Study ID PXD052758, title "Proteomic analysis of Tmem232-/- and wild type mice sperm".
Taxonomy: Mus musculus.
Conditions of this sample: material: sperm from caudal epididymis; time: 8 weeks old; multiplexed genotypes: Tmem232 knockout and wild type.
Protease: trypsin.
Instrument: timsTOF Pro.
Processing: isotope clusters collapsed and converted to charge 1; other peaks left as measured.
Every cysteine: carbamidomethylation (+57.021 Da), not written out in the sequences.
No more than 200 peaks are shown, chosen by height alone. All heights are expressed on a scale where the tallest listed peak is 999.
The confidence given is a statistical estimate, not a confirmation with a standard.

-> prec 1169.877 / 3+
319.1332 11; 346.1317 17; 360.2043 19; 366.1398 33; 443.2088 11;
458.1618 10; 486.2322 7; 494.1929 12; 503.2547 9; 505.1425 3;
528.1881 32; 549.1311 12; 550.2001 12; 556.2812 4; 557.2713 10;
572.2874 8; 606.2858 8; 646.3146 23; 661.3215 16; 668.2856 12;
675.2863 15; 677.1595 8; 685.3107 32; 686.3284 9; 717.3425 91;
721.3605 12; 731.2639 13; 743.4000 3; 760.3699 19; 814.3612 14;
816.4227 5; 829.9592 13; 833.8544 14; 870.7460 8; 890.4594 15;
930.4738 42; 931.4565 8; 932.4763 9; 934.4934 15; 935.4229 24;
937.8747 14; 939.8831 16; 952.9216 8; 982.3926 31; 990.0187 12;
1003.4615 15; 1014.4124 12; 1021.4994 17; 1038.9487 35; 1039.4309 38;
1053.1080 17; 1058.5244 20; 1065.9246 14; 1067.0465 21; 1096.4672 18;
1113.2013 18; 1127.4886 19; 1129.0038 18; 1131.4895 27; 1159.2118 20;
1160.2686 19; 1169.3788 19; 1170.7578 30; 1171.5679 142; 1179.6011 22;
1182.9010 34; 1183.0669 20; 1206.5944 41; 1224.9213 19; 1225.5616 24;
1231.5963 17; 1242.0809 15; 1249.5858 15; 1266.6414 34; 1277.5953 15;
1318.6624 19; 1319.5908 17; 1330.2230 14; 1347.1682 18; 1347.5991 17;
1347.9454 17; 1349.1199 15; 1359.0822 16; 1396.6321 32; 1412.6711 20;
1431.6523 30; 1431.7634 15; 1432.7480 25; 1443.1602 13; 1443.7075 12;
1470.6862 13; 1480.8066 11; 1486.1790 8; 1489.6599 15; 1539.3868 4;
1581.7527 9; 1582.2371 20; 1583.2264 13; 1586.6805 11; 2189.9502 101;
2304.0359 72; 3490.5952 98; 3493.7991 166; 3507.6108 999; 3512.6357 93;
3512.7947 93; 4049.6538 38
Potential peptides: {"SSGNPLEESQDQCKCENLILFQNVANEEVR": 0.90}
PTMs: only the fixed ones; Theoretical neutral mass: 3506.6042 Da; Intensity explained: 44%; Bond coverage: 13 of 29; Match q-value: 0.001; Organism: Mus musculus; Observed mass: 3506.609 Da; Order not fixed by the main ion series: S1-N4, P5-L6, S9-E16, L20-F21, N26-R30
Fragment assignments: 346.1317 [b4] | 556.2812 [b6] | 646.3146 [y5] | 668.2856 [b7-NH3] | 685.3107 [b7] | 717.3425 [y6] | 814.3612 [b8] | 816.4227 [y7] | 829.9592 [y14²⁺] | 930.4738 [y8] | 982.3926 [b17²⁺] | 1038.9487 [b18²⁺] | 1058.5244 [y9] | 1225.5616 [b21²⁺] | 1231.5963 [y20-NH3²⁺] | 1318.6624 [y11] | 1431.6523 [b25²⁺] | 1431.7634 [y12] | 1581.7527 [y26²⁺] | 2189.9502 [b19] | 3507.6108 [precursor]